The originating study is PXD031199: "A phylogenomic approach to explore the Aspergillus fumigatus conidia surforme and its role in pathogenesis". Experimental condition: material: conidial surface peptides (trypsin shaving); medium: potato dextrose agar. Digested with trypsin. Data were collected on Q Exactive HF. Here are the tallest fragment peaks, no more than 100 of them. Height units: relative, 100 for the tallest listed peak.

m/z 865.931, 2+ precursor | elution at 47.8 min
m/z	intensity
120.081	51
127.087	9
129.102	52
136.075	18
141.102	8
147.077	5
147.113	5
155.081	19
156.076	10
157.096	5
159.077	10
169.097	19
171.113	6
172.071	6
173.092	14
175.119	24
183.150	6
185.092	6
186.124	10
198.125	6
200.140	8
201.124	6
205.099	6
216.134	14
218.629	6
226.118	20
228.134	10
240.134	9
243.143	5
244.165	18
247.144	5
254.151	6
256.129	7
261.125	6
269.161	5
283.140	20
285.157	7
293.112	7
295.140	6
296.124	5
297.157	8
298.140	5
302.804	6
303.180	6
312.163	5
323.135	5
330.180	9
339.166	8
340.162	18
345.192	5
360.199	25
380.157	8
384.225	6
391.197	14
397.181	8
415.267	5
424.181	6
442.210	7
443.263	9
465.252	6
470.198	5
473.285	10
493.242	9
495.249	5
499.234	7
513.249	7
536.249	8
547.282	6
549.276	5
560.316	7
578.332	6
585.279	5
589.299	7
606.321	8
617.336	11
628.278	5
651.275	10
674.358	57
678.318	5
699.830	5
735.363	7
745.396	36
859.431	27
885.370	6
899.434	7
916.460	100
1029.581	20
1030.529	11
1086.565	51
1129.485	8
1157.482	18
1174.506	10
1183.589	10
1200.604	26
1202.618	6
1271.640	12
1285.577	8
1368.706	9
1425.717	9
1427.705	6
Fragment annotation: 120.081 is imm. F, 127.087 is GP-CO internal, 141.102 is PA-CO internal, 155.081 is GP internal, 159.077 is b2, 169.097 is PA internal, 171.113 is GL internal, 172.071 is NG internal, 175.119 is y1, 201.124 is SL internal, 205.099 is FG internal, 226.118 is GPA internal, 228.134 is GLG internal, 283.140 is PAN internal, 285.157 is NGL internal, 303.180 is y3, 340.162 is GPAN internal, 360.199 is y4, 442.210 is b5-H2O, 473.285 is y5, 513.249 is b6-H2O, 560.316 is y6, 617.336 is y7, 628.278 is b7-NH3, 674.358 is y8, 745.396 is y9, 859.431 is y10, 899.434 is y11-NH3, 916.460 is y11, 1086.565 is y13, 1183.589 is y14-NH3, 1200.604 is y14, 1271.640 is y15, 1368.706 is y16, 1425.717 is y17
Peptide matches:
1. SAFGPANGLGNAGGSLGGAR 50%
2. SAFGPANGLGNAGGSIGGAR 50%
I/L variants: identical fragment masses.
Measured neutral mass: 1729.847 Da